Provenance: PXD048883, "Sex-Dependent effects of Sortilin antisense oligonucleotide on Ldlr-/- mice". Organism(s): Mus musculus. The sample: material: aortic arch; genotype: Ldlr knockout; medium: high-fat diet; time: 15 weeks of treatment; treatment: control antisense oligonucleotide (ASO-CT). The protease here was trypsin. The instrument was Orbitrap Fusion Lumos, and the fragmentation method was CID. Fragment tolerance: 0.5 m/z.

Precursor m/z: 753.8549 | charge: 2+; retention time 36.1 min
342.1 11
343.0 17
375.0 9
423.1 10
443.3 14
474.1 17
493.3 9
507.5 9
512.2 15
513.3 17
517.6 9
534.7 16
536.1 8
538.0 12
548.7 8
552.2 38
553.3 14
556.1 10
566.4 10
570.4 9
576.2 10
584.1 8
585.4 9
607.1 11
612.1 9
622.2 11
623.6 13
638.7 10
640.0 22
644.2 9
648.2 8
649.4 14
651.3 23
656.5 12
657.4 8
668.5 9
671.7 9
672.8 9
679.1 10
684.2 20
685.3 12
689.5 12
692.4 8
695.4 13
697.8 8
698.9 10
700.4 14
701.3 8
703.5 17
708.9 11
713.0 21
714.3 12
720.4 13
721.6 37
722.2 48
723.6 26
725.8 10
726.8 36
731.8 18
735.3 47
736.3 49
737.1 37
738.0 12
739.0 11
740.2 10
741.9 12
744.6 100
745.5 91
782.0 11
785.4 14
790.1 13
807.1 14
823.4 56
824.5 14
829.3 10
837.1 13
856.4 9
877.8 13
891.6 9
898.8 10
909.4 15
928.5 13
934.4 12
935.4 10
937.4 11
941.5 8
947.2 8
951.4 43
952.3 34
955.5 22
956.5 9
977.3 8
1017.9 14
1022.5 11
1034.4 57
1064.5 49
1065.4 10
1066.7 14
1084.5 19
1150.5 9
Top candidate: TPDELQTAVEEM[+15.9949]K
Posterior probability: 99%
Modified residues: oxidation on M12 | Elemental formula: C62H103N15O26S | Mass error: +2.2 ppm | Bond coverage: 7 of 12 | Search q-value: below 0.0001 | From protein: Dystrophin (Dmd, P11531) | Location: 1191-1203 | Neutral mass: 1505.695 Da | Order not fixed by the main ion series: T1-E4, E11-K13
Fragment ions: y3 (423.1) | y4 (552.2) | y5 (651.3) | y6 (722.2) | y7 (823.4) | y8 (951.4) | y9 (1064.5) | b4 (443.3) | b5 (556.1) | b6 (684.2) | b7 (785.4) | b8 (856.4) | b9 (955.5) | b10 (1084.5) | y8-17 (934.4) | b9-18 (937.4) | prec-18^2 (744.6) | y4 isotope (553.3) | b6 isotope (685.3) | y7 isotope (824.5) | b9 isotope (956.5) | y9 isotope (1065.4)